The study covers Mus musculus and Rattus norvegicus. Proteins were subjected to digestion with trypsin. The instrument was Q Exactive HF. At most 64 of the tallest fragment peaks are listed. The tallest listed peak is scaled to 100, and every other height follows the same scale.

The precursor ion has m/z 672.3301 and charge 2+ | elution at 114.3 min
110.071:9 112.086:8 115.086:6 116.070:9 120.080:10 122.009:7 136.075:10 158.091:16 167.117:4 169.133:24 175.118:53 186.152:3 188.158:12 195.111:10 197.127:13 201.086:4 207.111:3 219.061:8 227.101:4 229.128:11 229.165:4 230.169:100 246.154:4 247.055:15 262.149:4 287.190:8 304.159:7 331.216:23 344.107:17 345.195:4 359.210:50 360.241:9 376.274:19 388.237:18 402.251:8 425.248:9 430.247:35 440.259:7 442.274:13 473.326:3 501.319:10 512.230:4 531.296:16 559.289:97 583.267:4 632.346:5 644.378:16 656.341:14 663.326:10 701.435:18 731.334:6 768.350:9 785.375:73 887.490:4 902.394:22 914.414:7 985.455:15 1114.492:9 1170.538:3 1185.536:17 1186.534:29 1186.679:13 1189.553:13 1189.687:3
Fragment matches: y1 175.12, y2 246.15, y4 442.27, y7 785.38, y8 914.41, y9 985.46, b1 359.21, b2 430.25, b3 559.29, b4 656.34, b6 902.39, y1-NH3 158.09, y2-NH3 229.13, y4-NH3 425.25, y7-NH3 768.35, a1 331.22, a2 402.25, a3 531.30, prec-H2O++ 663.33, internal PP-CO 167.12, internal PV-CO 169.13, internal PP 195.11, internal PV 197.13, internal AE 201.09, internal PC(+45.99)-CO 219.06, internal EP 227.10, internal PC(+45.99) 247.06, internal PPC(+45.99) 344.11, immonium R-NH3 112.09, intact tag 230.17
Best candidate: (+229.16)-EAEPPC(+45.99)PVAR 99%
Formula: C54[13C]4H95N14[15N]O17S2
Matched intensity: 69%
Cleavages seen: 7 of 9
From protein: Opioid growth factor receptor (Ogfr, Q9QXY4)
Position in protein: 411-420
Measured neutral mass: 1342.646 Da
Order taken from the database: P5-C6, P7-V8